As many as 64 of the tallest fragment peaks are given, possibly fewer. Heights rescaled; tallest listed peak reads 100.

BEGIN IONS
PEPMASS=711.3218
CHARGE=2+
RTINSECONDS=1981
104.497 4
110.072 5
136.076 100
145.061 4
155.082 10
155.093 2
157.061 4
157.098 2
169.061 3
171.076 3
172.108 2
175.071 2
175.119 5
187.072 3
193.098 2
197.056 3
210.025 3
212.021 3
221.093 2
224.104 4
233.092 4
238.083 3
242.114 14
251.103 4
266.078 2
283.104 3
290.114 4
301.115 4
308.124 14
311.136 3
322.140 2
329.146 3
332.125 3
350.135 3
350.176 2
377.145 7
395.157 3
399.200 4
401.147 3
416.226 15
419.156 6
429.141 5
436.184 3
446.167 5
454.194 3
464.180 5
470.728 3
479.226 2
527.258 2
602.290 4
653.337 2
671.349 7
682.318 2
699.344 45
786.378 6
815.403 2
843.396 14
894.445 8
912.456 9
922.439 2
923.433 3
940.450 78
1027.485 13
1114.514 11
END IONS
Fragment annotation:
immonium Y	136.076
b2	145.061
PG internal	155.082
SS-H2O internal	157.061
GT(+27.99)-H2O internal	169.061
SS internal	175.071
y1	175.119
GT(+27.99) internal	187.072
GY-CO internal	193.098
GY internal	221.093
SPG-H2O internal	224.104
YS-H2O internal	233.092
SPG internal	242.114
YS internal	251.103
b3-H2O	290.114
b3	308.124
SSPG internal	329.146
y7++	350.176
b4-H2O	377.145
b4	395.157
y4-NH3	399.200
y4	416.226
b5-H2O	464.180
y10++	470.728
y5-H2O	527.258
y6	602.290
y7-NH3	682.318
y7	699.344
y8	786.378
y9	843.396
y10-H2O	922.439
y10	940.450
y11	1027.485
y12	1114.514
Putative peptide: SGYSSPGSPGT(+27.99)PGSR
Estimated confidence: 90%
Monoisotopic mass: 1420.6219 Da
Precursor mass error: +5.0 ppm
Bond coverage: 10 of 14
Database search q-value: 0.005
Observed mass: 1420.629 Da

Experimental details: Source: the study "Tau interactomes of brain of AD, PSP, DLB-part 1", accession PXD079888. Source organism: Homo sapiens. Sample details: material: postmortem brain; clinical group: dementia with Lewy bodies; treatment: pull-down with T18 anti-misfolded tau antibody. The digest was prepared with trypsin. Fragment spectra were generated by HCD and measured on Q Exactive.